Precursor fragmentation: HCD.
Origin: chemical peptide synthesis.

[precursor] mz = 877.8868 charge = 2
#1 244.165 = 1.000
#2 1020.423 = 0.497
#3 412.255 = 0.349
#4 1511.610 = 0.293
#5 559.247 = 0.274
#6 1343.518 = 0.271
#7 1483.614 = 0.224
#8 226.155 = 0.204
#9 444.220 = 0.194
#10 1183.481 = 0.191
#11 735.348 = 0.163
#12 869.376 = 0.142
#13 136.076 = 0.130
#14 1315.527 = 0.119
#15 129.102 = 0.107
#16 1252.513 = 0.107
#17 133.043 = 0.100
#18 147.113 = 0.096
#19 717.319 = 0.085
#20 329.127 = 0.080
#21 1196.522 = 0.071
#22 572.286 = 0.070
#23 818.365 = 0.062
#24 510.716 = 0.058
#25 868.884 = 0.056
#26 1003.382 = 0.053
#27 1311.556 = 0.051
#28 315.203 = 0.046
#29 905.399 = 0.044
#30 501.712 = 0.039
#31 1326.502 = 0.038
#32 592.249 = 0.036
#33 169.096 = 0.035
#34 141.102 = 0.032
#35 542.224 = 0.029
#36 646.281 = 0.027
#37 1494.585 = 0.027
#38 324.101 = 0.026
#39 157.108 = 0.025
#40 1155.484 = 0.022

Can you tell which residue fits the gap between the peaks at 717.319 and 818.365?
The match is threonine (T): gap 101.046, residue mass 101.048.

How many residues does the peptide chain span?
16 amino acid residues.

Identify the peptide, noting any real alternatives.
- RTADDSATSDYC[Carbamidomethyl]PAPK (0.99)

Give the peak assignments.
y1 at 147.113, y2 at 244.165, y3 at 315.203, y4 at 412.255, y5 at 572.286, y6 at 735.348, y11 at 1196.522, y12 at 1311.556, b4 at 444.220, b5 at 559.247, b6 at 646.281, b7 at 717.319, b8 at 818.365, b9 at 905.399, b10 at 1020.423, b10^2 at 510.716, b11 at 1183.481, b11^2 at 592.249, b12 at 1343.518, b14 at 1511.610, y1-H2O at 129.102, y2-H2O at 226.155, b5-NH3 at 542.224, b10-H2O^2 at 501.712, b12-NH3 at 1326.502, b14-NH3 at 1494.585, a11 at 1155.484, a12 at 1315.527, a14 at 1483.614, parent-H2O^2 at 868.884, parent-NH3^2 at 869.376, internal PA-CO at 141.102, internal PA at 169.096, internal YC[Carbamidomethyl] at 324.101, internal C[Carbamidomethyl]PA at 329.127, imm(C(cam)) at 133.043, imm(Y) at 136.076

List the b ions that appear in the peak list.
b4, b5, b6, b7, b8, b9, b10, b11, b12 and b14.

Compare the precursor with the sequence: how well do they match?
Error in ppm: +0.8 (calculated m/z 877.8861).

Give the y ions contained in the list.
y1, y2, y3, y4, y5, y6, y11 and y12.